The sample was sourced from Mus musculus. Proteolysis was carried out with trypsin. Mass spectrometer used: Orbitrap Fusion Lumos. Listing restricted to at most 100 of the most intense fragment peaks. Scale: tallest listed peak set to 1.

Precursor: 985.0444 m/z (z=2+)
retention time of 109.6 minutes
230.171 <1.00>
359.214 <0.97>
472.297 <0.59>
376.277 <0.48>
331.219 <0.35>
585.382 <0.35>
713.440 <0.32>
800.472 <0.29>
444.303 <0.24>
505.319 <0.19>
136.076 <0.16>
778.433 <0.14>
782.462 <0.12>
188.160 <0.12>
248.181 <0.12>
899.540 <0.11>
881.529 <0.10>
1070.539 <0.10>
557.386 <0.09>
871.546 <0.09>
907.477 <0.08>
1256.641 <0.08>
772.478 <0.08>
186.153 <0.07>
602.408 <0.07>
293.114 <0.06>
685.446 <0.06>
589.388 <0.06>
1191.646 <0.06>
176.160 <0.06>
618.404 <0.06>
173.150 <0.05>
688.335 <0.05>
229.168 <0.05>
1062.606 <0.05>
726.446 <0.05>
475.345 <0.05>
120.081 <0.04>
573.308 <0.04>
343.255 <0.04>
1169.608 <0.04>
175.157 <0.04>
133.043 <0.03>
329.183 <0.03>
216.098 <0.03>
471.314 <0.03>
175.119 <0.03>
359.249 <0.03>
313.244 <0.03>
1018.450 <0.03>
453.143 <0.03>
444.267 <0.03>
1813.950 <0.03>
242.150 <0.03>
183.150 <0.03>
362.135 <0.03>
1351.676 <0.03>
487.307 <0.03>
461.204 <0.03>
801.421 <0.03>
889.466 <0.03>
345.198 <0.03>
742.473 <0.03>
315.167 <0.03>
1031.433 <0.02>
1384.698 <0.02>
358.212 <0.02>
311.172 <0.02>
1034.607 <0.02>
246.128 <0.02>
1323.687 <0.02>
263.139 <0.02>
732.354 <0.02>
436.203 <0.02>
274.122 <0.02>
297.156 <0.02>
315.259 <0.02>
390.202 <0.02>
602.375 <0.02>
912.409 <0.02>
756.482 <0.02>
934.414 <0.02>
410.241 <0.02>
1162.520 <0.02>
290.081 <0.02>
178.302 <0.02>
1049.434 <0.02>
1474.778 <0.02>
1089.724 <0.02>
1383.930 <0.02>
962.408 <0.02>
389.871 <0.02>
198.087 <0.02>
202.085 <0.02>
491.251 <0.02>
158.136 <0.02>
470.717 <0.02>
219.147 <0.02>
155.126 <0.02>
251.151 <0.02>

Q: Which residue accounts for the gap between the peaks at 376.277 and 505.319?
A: For a gap of 129.042, the match is glutamate (E), with residue mass 129.043.

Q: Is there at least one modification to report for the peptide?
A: Yes: a TMT 6/10/11-plex tag on the N-terminus, carbamidomethylation on C9 and a TMT 6/10/11-plex tag on K12.

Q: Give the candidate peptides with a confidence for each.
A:
#1 [+229.1629]-EILQSVYEC[+57.0215]IEK[+229.1629] - 99%

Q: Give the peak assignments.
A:
  133.043 C(cam) immonium
  136.076 Y immonium
  198.087 int QS-H2O
  216.098 int QS
  230.171 cleaved tag
  242.150 int LQ
  246.128 int C[+57.0215]I-CO
  263.139 int VY
  274.122 int C[+57.0215]I
  290.081 int EC[+57.0215]
  293.114 int YE
  297.156 int QSV-H2O
  311.172 int LQS-H2O
  315.167 int QSV
  329.183 int LQS
  331.219 a1
  359.214 b1
  359.249 y1-NH3
  376.277 y1
  444.303 a2
  453.143 int YEC[+57.0215]
  472.297 b2
  487.307 y2-H2O
  505.319 y2
  557.386 a3
  585.382 b3
  618.404 y3
  685.446 a4
  713.440 b4
  772.478 a5
  778.433 y4
  782.462 b5-H2O
  800.472 b5
  871.546 a6
  881.529 b6-H2O
  889.466 y5-H2O
  899.540 b6
  907.477 y5
  1034.607 a7
  1062.606 b7
  1070.539 y6
  1169.608 y7
  1191.646 b8
  1256.641 y8
  1323.687 a9
  1351.676 b9
  1384.698 y9

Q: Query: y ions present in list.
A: y1, y2, y3, y4, y5, y6, y7, y8 and y9.

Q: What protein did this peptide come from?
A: Glycerol kinase (Gk, Q64516), residues 59 to 70.

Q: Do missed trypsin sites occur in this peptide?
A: Missed cleavages: none.